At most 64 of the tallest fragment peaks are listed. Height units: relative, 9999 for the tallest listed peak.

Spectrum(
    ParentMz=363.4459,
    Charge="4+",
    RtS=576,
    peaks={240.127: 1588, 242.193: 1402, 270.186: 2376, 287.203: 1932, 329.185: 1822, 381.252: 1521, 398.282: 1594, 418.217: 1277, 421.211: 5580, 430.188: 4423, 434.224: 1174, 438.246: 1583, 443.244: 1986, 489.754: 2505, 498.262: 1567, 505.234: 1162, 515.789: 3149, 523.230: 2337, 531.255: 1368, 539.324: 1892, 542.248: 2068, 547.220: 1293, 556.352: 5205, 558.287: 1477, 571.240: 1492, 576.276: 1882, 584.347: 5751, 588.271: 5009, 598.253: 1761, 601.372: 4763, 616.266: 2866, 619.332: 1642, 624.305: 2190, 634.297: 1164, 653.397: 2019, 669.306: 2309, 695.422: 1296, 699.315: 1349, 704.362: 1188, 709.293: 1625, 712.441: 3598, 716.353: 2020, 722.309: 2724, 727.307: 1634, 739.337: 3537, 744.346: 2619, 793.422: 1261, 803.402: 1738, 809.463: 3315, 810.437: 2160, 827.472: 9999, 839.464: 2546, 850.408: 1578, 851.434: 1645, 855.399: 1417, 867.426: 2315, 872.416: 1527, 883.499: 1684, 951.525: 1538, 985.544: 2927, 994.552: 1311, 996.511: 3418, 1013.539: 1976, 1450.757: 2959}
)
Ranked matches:
* RIKGEKDWQKY (prob. 99%)
PTMs: none
Monoisotopic mass: 1449.7728 Da
Precursor mass error: -12.6 ppm
Protein's organism: Homo sapiens
Neutral mass: 1449.754 Da
Order taken from the database: R1-I2, G4-E5, Q9-Y11
Peak annotations:
b7: 827.47
b5: 584.35
y3-NH3: 421.21
a5: 556.35
int. GEKD: 430.19
b6: 712.44
y5: 739.34
b8-NH3: 996.51
b7-H2O: 809.46
precursor: 1450.76
a8: 985.54
y5-NH3: 722.31
b2: 270.19
y6: 867.43
y4: 624.31
b7-NH3: 810.44
int. WQK: 443.24
b8: 1013.54
b3: 398.28
y3: 438.25
y6-NH3: 850.41
b8-H2O++: 498.26
b3-NH3: 381.25
a2: 242.19
b6-NH3: 695.42
y6++: 434.22

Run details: The sample derives from Homo sapiens. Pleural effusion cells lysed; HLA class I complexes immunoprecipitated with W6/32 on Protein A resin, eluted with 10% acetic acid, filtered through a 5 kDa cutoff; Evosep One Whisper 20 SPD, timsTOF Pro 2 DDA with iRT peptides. Sample details: material: pleural effusion cells; clinical group: epithelioid malignant pleural mesothelioma; extract: HLA class I peptides (W6/32 immunoprecipitation). There was no protease digestion in this experiment. Data acquired on Bruker Daltonics timsTOF series.